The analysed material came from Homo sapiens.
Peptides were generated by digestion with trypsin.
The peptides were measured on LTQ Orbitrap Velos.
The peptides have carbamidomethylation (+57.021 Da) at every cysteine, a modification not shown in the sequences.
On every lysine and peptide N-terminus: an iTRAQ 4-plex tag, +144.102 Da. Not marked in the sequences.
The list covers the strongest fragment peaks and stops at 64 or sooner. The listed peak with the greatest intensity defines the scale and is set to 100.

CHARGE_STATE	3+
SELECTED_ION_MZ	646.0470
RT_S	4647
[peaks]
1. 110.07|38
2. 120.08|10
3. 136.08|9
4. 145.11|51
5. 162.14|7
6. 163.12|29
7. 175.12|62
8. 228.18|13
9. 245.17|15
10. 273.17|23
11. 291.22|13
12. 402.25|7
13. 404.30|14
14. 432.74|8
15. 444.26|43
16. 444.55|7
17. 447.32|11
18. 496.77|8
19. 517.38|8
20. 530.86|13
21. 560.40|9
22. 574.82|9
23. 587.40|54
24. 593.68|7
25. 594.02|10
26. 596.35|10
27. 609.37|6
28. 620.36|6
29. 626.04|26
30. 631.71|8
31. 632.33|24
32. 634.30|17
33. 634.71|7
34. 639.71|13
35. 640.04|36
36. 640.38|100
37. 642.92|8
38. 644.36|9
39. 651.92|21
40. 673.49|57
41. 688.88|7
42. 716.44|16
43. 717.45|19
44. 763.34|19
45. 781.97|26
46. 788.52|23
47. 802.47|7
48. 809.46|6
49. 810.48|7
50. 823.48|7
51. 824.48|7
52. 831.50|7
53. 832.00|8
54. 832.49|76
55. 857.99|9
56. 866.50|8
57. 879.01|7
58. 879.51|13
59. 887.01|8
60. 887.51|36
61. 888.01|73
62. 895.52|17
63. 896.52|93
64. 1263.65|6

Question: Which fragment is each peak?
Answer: {"y1": 175.12, "y2": 447.32, "y3": 560.40, "y4": 673.49, "y5": 788.52, "y6^2+": 530.86, "y7^2+": 587.40, "y8^2+": 651.92, "y9^2+": 716.44, "y10^2+": 781.97, "y11^2+": 832.49, "b1": 273.17, "b4": 634.30, "b5": 763.34, "b7^2+": 574.82, "b8": 1263.65, "b8^2+": 632.33, "b9^2+": 688.88, "y8-18^2+": 642.92, "y11-18^2+": 823.48, "a1": 245.17, "precursor-18^3+": 640.04, "precursor-17^3+": 640.38, "cleaved tag": 145.11}

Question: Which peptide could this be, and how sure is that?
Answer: QTMEELKDLLKR
Assignment confidence: 0.99

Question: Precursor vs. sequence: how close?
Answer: Expected m/z 646.0469; deviation +0.2 ppm.

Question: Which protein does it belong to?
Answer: Hepatocyte growth factor-regulated tyrosine kinase substrate (HGS, O14964), residues 87 to 98.